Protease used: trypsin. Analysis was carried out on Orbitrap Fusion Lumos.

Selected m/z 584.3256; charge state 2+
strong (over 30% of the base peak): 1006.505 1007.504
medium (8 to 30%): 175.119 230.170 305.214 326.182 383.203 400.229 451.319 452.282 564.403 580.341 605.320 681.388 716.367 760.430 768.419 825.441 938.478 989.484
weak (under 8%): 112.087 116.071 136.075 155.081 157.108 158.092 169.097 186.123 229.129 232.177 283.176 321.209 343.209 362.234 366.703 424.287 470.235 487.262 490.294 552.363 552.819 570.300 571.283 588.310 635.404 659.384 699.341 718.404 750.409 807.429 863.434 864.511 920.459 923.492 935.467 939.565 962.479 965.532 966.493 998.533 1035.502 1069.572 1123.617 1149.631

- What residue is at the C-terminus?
  That is arginine (R).

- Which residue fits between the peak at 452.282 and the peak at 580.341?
  Observed difference: 128.059. Matching residue: glutamine (Q). Residue mass: 128.059.

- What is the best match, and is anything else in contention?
  [+304.2071]-FQTSGPAR
Est. probability: 99%

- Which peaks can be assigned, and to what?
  {"immonium R-NH3": 112.087, "y_1-H2O+": 157.108, "y_1-NH3+": 158.092, "y_1+": 175.119, "y_2-NH3+": 229.129, "cleaved tag": 305.214, "y_3-NH3+": 326.182, "y_3+": 343.209, "y_4-NH3+": 383.203, "y_4+": 400.229, "a_1+": 424.287, "b_1+": 452.282, "y_5-NH3+": 470.235, "y_5+": 487.262, "y_6-H2O+": 570.300, "y_6-NH3+": 571.283, "b_2+": 580.341, "y_6+": 588.310, "b_3+": 681.388, "y_7-NH3+": 699.341, "y_7+": 716.367, "b_4-H2O+": 750.409, "b_4+": 768.419, "b_5-H2O+": 807.429, "b_5+": 825.441}

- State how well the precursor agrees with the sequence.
  By calculation the m/z is 584.3257, which means an error of -0.2 ppm.

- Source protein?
  Cytochrome P450 2S1 (Cyp2s1, Q9DBX6), residues 260 to 267.